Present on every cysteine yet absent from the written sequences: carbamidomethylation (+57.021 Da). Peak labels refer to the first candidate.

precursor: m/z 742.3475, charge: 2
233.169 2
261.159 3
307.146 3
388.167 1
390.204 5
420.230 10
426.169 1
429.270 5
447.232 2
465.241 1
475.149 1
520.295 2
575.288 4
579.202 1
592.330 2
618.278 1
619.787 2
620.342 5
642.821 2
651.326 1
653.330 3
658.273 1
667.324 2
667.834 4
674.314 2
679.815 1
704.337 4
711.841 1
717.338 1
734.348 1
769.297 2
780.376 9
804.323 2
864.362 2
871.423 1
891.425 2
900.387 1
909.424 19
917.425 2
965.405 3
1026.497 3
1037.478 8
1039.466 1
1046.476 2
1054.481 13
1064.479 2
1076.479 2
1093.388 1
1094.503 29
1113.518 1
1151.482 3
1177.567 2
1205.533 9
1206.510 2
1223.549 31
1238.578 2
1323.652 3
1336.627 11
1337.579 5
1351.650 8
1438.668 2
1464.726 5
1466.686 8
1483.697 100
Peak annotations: 233.169 (a2) | 261.159 (b2) | 307.146 (y2) | 390.204 (b3) | 420.230 (y3) | 447.232 (b4) | 575.288 (b5) | 620.342 (y5) | 704.337 (b6) | 780.376 (y6) | 864.362 (b7) | 891.425 (y7-H2O) | 909.424 (y7) | 965.405 (b8) | 1037.478 (y8) | 1046.476 (b9-H2O) | 1064.479 (b9) | 1076.479 (y9-H2O) | 1094.503 (y9) | 1177.567 (b10) | 1205.533 (y10-H2O) | 1206.510 (y10-NH3) | 1223.549 (y10) | 1336.627 (y11) | 1337.579 (b11) | 1483.697 (precursor)
Matches:
  FLEGQECTVLCK (confidence 0.99)
Calculated mass: 1482.6847 Da | Backbone bonds with an ion: 11 of 11 | Stretches of unproven order: none

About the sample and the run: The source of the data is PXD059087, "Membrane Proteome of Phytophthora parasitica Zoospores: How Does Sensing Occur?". Species of origin: Phytophthora nicotianae. Conditions of this sample: material: zoospore flagella membrane fraction; time: zoospore stage; medium: V8 liquid medium, then 2% water agar for 7 days, zoospores released in water; extract: membrane-enriched (Mem-PER), SDS-PAGE gel band in-gel tryptic digest. Digested with trypsin. Spectrometer: timsTOF Pro.